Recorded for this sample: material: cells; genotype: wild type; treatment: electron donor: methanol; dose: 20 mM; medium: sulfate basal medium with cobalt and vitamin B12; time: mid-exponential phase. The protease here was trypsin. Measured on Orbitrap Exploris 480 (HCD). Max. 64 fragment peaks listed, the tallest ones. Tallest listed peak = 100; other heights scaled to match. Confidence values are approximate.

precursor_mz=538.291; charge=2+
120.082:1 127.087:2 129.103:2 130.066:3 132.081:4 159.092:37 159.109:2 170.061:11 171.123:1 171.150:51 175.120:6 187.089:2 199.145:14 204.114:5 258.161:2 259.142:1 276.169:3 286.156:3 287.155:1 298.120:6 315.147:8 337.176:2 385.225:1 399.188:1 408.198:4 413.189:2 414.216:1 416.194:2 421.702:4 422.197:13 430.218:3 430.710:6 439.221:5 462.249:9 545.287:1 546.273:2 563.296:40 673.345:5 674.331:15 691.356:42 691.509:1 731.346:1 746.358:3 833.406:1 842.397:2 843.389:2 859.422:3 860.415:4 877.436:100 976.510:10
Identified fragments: y_1 at 175.120, y_2 at 276.169, y_3 at 462.249, y_4 at 563.296, y_5 at 691.356, y_6 at 877.436, y_6²⁺ at 439.221, y_7 at 976.510, b_2 at 199.145, b_3 at 385.225, y_2-NH3 at 259.142, y_4-H2O at 545.287, y_4-NH3 at 546.273, y_5-H2O at 673.345, y_5-NH3 at 674.331, y_5-H2O²⁺ at 337.176, y_6-H2O at 859.422, y_6-NH3 at 860.415, y_6-H2O²⁺ at 430.218, y_6-NH3²⁺ at 430.710, a_2 at 171.150, internal VW-CO at 258.161, internal VW at 286.156, internal WQ at 315.147, internal VWQ at 414.216, internal WQT at 416.194, W immonium at 159.092
Ranked matches:
* VVWQTWTR, probability 0.99
Molecular formula: C51H74N14O12
Matched intensity: 84%
Backbone bonds with an ion: 7 of 7
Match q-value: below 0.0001
Measured neutral mass: 1074.567 Da
Residues whose order the peaks leave open: none